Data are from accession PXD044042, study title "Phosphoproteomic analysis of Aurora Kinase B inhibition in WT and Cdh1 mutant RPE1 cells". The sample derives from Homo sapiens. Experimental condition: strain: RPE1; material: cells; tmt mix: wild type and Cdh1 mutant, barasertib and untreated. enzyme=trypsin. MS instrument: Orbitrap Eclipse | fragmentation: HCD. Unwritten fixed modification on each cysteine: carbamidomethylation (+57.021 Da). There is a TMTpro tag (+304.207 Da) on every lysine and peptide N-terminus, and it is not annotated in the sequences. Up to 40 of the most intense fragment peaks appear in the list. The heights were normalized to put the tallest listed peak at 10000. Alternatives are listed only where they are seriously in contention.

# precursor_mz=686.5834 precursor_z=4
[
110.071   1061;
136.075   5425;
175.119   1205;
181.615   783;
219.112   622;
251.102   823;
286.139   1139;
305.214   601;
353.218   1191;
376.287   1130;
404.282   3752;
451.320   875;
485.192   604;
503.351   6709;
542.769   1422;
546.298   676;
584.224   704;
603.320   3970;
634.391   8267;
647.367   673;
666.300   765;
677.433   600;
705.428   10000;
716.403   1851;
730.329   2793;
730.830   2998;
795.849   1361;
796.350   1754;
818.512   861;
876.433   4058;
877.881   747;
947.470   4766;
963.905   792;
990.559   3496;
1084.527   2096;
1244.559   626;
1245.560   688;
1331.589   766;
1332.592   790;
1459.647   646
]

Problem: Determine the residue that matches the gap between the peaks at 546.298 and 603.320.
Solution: The residue matching the gap of 57.022 is glycine (G), residue mass 57.021.

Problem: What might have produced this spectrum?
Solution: VVMALGDYMGASCHACIGGTNVR (very strong, 99%)

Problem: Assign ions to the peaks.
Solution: 110.071 immonium H; 136.075 immonium Y; 175.119 y1+; 286.139 int. LGD; 305.214 cleaved tag; 376.287 a1+; 404.282 b1+; 503.351 b2+; 542.769 y10++; 546.298 y5+; 603.320 y6+; 634.391 b3+; 666.300 y12++; 677.433 a4+; 705.428 b4+; 716.403 y7+; 730.329 y14++; 730.830 y14++ M+1; 795.849 y15++; 796.350 y15++ M+1; 818.512 b5+; 876.433 y8+; 947.470 y9+; 990.559 b7+; 1084.527 y10+; 1244.559 y11+; 1245.560 y11+ M+1; 1331.589 y12+; 1332.592 y12+ M+1; 1459.647 y14+

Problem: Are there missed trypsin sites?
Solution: Zero.

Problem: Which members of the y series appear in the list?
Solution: y1, y5, y6, y7, y8, y9, y10, y11, y12, y14 and y15.

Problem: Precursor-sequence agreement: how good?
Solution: We calculate m/z 686.5831, so the error is +0.4 ppm.

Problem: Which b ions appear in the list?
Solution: b1, b2, b3, b4, b5 and b7.